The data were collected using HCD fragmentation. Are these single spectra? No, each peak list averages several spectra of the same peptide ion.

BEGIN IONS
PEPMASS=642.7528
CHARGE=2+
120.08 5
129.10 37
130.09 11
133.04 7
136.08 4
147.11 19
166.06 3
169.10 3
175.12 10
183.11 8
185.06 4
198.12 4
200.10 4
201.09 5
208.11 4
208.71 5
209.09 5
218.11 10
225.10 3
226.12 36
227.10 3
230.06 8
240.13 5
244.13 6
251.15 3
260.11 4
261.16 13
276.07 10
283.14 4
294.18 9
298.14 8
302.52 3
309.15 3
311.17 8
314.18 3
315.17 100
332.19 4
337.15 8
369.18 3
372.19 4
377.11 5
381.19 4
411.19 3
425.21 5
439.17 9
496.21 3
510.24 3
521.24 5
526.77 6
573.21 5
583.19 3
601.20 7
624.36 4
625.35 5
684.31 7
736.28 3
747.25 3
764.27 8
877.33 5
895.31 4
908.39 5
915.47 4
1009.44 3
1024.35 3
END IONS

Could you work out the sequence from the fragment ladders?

The precursor ion (m/z 642.7528, charge 2+) has a neutral mass of 1283.491 Da.

Series: y; read from: C-terminus; start: water plus a proton (19.018):
y1 147.11: +128.09 = K
y2 261.16: +114.05 = N
y4 521.24: +260.08 = possibly E + M
y5 684.31: +163.07 = Y
y7 908.39: +224.08 = possibly H + S
y8 1009.44: +101.05 = T
Mass difference, last y ion to MH+: 275.06 = a stretch of undetermined residues

b series, N-terminal residue first, counted from a proton (1.007):
b(n) 276.07: +275.06 = a stretch of undetermined residues
b(n) 377.11: +101.04 = T
b(n) 601.20: +224.09 = possibly H + S
b(n) 764.27: +163.07 = Y
b(n) 895.31: +131.04 = M
b(n) 1024.35: +129.04 = E
Delta mass, final b ion to full peptide (MH+ minus water): 242.14 = possibly E + L/I, or K + N

The steps fix <275.06>T<224.09>YMENK, where a mass stands for residues that they leave open.

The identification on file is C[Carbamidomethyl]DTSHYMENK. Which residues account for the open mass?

The gap of 275.06 is C[Carbamidomethyl]D, calculated 275.058.
The gap of 224.09 is SH, calculated 224.091.
The whole peptide comes to 1283.491 Da, against 1283.491 measured.

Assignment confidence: 0.99
Fragment annotation:
m/z 129.10: y1-18
m/z 130.09: y1-17
m/z 133.04: a1
m/z 136.08: Y immonium
m/z 147.11: y1
m/z 244.13: y2-17
m/z 261.16: y2
m/z 276.07: b2
m/z 372.19: y3-18
m/z 377.11: b3
m/z 411.19: y6^2+
m/z 496.21: y8-18^2+
m/z 521.24: y4
m/z 573.21: a5
m/z 583.19: b5-18
m/z 601.20: b5
m/z 684.31: y5
m/z 736.28: a6
m/z 764.27: b6
m/z 895.31: b7
m/z 908.39: y7
m/z 1009.44: y8
m/z 1024.35: b8